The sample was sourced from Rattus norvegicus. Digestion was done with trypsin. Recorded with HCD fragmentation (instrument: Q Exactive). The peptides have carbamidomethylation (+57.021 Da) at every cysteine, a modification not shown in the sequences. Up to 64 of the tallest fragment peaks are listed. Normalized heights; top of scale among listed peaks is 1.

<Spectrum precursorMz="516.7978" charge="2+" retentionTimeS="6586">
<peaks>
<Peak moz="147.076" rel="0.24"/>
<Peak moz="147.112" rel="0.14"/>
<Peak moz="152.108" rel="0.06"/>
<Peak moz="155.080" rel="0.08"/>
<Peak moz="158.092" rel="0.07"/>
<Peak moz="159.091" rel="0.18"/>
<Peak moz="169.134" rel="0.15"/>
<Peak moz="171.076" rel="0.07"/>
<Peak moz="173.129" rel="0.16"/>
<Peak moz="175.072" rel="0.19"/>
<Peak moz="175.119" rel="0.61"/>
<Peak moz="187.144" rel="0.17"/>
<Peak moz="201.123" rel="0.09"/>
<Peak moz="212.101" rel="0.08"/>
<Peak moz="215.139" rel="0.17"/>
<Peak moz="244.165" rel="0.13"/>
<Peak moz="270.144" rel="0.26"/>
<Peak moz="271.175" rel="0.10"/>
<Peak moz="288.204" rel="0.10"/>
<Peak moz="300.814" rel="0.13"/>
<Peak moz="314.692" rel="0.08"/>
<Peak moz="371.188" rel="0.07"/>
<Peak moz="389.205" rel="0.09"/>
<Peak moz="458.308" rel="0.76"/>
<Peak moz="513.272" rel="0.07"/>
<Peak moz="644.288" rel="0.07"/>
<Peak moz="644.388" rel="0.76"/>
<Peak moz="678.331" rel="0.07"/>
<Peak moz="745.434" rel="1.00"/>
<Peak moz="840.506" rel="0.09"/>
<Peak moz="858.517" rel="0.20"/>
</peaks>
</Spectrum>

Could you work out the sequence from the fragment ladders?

Given a precursor m/z of 516.7978 and a charge of 2+, the neutral mass equals 1031.581 Da.

y series (read from the C-terminus; start 19.018, water plus a proton):
y1 175.119: +156.101 = R
y2 288.204: +113.085 = L/I
y4 458.308: +170.104 = a gap (could be A + V, or G + L/I, in either order)
y5 644.388: +186.080 = W
y6 745.434: +101.046 = T
y7 858.517: +113.083 = L/I
Subtracting the last y ion from MH+: 174.07 = possibly S + S

b series, reading in from the N-terminus, initial value a proton (1.007):
b2 175.072: +174.065 = possibly S + S
b4 389.205: +214.133 = a gap (could be L/I + T, in either order)

These singly charged ions give only part of the sequence: {174.065}LTW{170.104}LR. Any L could be I.

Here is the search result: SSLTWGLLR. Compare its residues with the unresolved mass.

SS accounts for the 174.065 gap (calc. 174.064).
GL accounts for the 170.104 gap (calc. 170.106).
The peptide's calculated mass is 1031.576 Da.

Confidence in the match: high, 99%
Matched peaks: a2 (147.076); y1-17 (158.092); W immonium (159.091); internal SL-28 (173.129); b2 (175.072); y1 (175.119); internal LT-28 (187.144); internal SL (201.123); internal LT (215.139); b3-18 (270.144); y2-17 (271.175); y2 (288.204); b4-18 (371.188); b4 (389.205); y4 (458.308); y5 (644.388); y6 (745.434); y7-18 (840.506); y7 (858.517)